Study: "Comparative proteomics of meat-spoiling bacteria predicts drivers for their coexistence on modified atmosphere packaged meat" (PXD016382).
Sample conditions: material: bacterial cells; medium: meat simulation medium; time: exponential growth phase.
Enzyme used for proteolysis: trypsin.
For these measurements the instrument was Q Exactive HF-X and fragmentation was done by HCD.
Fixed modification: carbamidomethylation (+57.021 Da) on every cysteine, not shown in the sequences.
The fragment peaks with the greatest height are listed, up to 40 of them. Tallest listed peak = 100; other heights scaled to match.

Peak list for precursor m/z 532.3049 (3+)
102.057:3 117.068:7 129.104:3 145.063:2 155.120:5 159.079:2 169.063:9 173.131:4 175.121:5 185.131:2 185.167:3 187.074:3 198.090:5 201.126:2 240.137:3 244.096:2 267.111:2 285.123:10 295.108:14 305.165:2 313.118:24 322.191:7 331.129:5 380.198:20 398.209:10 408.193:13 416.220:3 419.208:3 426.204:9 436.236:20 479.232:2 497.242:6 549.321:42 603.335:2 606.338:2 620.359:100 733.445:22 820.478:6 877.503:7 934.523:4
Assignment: VIGSISIDQHLVGEK - 60%
Peak assignments:
- a2, 185.17